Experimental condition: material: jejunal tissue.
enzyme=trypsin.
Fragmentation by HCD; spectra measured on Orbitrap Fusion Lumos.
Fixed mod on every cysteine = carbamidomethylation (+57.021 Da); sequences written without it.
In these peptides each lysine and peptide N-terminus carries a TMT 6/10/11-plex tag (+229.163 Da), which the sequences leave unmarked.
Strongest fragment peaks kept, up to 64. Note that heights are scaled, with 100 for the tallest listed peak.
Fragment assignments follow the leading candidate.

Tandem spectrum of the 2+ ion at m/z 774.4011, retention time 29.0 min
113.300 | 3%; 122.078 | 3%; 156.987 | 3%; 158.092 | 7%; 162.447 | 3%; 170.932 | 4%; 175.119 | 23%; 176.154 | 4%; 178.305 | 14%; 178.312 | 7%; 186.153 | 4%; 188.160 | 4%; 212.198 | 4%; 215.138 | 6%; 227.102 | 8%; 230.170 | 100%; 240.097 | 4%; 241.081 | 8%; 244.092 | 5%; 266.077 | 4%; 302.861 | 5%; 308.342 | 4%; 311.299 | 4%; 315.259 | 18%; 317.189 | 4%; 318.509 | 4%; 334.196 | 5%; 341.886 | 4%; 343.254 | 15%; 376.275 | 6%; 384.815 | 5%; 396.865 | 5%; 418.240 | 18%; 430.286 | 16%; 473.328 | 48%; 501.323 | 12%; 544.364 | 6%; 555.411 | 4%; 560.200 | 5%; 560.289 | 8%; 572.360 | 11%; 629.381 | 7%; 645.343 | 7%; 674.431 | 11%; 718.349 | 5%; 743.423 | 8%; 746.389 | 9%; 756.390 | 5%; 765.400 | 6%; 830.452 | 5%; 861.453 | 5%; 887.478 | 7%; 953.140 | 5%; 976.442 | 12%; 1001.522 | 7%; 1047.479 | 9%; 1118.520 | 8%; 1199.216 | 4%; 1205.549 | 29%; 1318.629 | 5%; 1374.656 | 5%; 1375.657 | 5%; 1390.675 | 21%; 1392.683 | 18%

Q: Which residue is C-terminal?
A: R, that is, arginine.

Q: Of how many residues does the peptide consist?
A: It has 14 residues.

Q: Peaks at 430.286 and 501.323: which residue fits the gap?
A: Taking the difference yields 71.037, in agreement with alanine (A), residue mass 71.037.

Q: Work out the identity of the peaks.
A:
mz,ion
158.092,y1-NH3
175.119,y1
230.170,intact tag
244.092,int(NE)
315.259,a1
343.254,b1
418.240,y4
430.286,b2
473.328,a3
501.323,b3
544.364,a4
572.360,b4
629.381,b5
718.349,y7
743.423,b6
765.400,prec-H2O++
830.452,b7
887.478,b8
976.442,y10
1001.522,b9
1047.479,y11
1118.520,y12
1205.549,y13

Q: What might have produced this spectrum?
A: ISAAGNSGNESGVR 99%

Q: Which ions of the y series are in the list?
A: y1, y4, y7, y10, y11, y12 and y13.

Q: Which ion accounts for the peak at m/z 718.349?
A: At m/z 718.349 the ion is y7, which denotes the last 7 residues (GNESGVR), charge 1+.

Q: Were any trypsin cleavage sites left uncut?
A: No, none.

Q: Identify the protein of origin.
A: Interferon-induced helicase C domain-containing protein 1 (Ifih1, Q8R5F7), residues 152 to 165.